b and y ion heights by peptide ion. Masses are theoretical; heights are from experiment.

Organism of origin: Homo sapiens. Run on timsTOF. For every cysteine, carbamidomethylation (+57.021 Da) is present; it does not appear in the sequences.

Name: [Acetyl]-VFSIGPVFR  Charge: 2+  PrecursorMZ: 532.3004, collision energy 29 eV
289.155	304	b2
376.187	268	b3
489.271	222	b4
518.309	142	y4
575.330	999	y5
688.414	315	y6
775.446	493	y7
922.515	334	y8

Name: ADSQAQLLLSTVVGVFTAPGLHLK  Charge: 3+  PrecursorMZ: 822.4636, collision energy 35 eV
402.162	403	b4
473.199	640	b5
492.287	548	y9++
570.332	644	y11++
601.258	311	b6
619.866	278	y12++
664.414	300	y6
669.401	192	y13++
714.342	266	b7
735.451	178	y7
763.440	999	y15++
827.426	318	b8
836.499	141	y8
876.525	192	y17++
933.067	548	y18++
940.510	229	b9
983.567	152	y9
997.096	141	y19++
1027.542	137	b10
1032.614	170	y20++
1128.589	226	b11
1139.657	229	y11
1238.726	204	y12
1337.794	144	y13

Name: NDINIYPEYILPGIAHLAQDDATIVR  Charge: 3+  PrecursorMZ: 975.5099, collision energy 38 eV
230.077	191	b2
343.161	197	b3
457.204	469	b4
488.319	151	y4
559.356	156	y5
570.288	999	b5
674.383	215	y6
733.352	390	b6
788.926	202	y15++
789.410	221	y7
845.468	377	y16++
902.010	208	y17++
917.469	169	y8
959.447	221	b8
969.012	263	b17++
983.541	134	y18++
988.506	114	y9
1004.531	234	b18++
1048.063	156	y19++
1096.589	559	y20++
1101.590	101	y10
1122.510	68	b9
1178.121	348	y21++
1234.663	234	y22++
1238.649	64	y11
1291.684	337	y23++
1309.686	79	y12
1479.791	96	y14
1576.844	145	y15

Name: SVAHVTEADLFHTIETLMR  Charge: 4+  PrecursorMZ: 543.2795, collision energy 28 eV
395.204	280	b4
419.243	388	y3
455.717	593	b9++
494.272	157	b5
500.766	373	y8++
520.291	138	y4
574.300	104	y9++
595.320	257	b6
630.842	350	y10++
649.334	272	y5
654.323	373	b12++
688.356	529	y11++
704.846	451	b13++
723.874	999	y12++
724.362	723	b7
761.388	406	b14++
762.418	250	y6
788.395	470	y13++
795.400	421	b8
825.910	500	b15++
838.919	649	y14++
863.466	149	y7
876.434	421	b16++
888.453	388	y15++
910.427	224	b9
956.983	418	y16++
1000.524	171	y8
1147.593	112	y9

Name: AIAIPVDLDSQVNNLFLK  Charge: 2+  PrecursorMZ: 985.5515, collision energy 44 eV
256.166	999	b3
260.197	121	y2
369.250	460	b4
407.265	105	y3
466.302	87	b5
520.349	91	y4
565.371	207	b6
634.392	84	y5
680.398	196	b7
748.435	113	y6
793.482	118	b8
847.504	107	y7
908.509	105	b9
975.562	47	y8
995.541	57	b10
1062.594	78	y9
1123.599	62	b11
1177.621	121	y10
1222.668	91	b12
1290.705	146	y11
1405.732	79	y12
1504.801	81	y13
1563.838	108	b15
1601.853	227	y14

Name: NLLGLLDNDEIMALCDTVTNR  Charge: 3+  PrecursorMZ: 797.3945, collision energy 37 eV
289.162	534	y2
341.218	999	b3
353.180	403	y6++
390.210	519	y3
489.278	372	y4
489.737	519	y8++
511.324	287	b5
525.256	589	y9++
590.326	534	y5
705.353	867	y6
739.435	302	b7
865.383	751	y7
978.467	666	y8
1049.504	558	y9
1097.547	728	b10
1180.545	503	y10
1210.631	434	b11
1341.672	271	b12

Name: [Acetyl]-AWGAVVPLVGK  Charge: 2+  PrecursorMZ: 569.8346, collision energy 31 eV
303.203	338	y3
357.156	333	b3
428.193	550	b4
513.340	999	y5
527.261	240	b5
612.408	684	y6
626.330	278	b6
711.476	550	y7
782.513	296	y8
839.535	462	y9
1025.614	106	y10

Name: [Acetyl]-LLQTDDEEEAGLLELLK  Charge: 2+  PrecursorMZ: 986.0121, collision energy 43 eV
269.186	545	b2
373.281	999	y3
397.245	924	b3
498.292	551	b4
502.324	867	y4
613.319	528	b5
615.408	528	y5
728.346	672	b6
728.492	321	y6
785.513	620	y7
856.550	287	y8
857.389	941	b7
985.593	264	y9
986.431	459	b8
1114.635	281	y10
1115.474	299	b9
1243.532	562	b11
1243.678	241	y11
1356.617	264	b12
1358.705	212	y12
1473.732	184	y13
1574.780	258	y14

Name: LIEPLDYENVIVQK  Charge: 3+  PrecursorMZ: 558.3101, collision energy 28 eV
356.218	470	b3
554.288	629	y9++
659.356	445	y11++
723.877	994	y12++
780.419	999	y13++
844.445	470	b7